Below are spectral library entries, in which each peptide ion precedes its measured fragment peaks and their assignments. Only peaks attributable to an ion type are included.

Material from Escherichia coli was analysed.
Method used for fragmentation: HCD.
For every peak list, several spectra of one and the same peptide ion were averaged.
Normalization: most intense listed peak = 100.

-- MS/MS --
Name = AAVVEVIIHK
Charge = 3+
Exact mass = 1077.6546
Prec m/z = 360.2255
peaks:
129.103|62 [y(1)-H2O]
130.087|25 [y(1)-NH3]
143.082|32 [b(2)]
147.113|45 [y(1)]
242.151|41 [b(3)]
266.161|51 [y(2)-H2O]
284.172|100 [y(2)]
397.258|36 [y(3)]
510.340|24 [y(4)]
609.410|25 [y(5)]
738.455|31 [y(6)]
837.529|16 [y(7)]
Est. probability: 0.99

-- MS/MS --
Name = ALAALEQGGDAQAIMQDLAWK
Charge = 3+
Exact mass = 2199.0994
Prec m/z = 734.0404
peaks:
157.135|76 [a(2)]
159.093|37 [W immonium]
313.189|20 [int QAI]
327.206|56 [b(4)]
333.195|46 [y(2)]
375.135|25 [int MQD]
404.233|35 [y(3)]
440.292|34 [b(5)]
517.318|24 [y(4)]
632.345|32 [y(5)]
743.375|37 [y(6)-NH3]
760.404|46 [y(6)]
891.446|100 [y(7)]
926.468|30 [b(10)]
1004.535|58 [y(8)]
1075.567|40 [y(9)]
Est. probability: 0.99

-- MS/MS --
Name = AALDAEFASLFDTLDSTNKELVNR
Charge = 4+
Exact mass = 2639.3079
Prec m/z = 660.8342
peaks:
187.146|15 [int TL-CO]
189.089|15 [int ST]
197.130|15 [int TL-H2O]
201.089|16 [int AE]
201.125|24 [int SL]
215.141|24 [int TL]
229.120|18 [int LD]
233.167|38 [int LF-CO]
261.162|15 [int LF]
263.105|16 [int FD]
388.233|18 [y(3)]
501.320|21 [y(4)]
530.794|19 [y(9)(2+)]
571.275|30 [b(6)]
588.315|32 [y(10)(2+)]
588.808|17 [y(10)(2+) M+1]
630.364|25 [y(5)]
644.851|26 [y(11)(2+)]
656.346|25 [parent-H2O(4+)]
656.594|16 [parent-NH3(4+)]
695.375|55 [y(12)(2+)]
718.353|18 [b(7)]
743.885|17 [y(13)-H2O(2+)]
744.382|17 [y(13)-NH3(2+)]
752.888|96 [y(13)(2+)]
817.420|19 [y(14)-H2O(2+)]
826.427|100 [y(14)(2+)]
858.407|18 [b(9)-H2O]
872.499|19 [y(7)]
882.963|15 [y(15)(2+)]
883.470|19 [y(15)(2+) M+1]
926.489|32 [y(16)(2+)]
973.549|17 [y(8)]
1060.585|36 [y(9)]
1175.609|44 [y(10)]
Est. probability: 0.99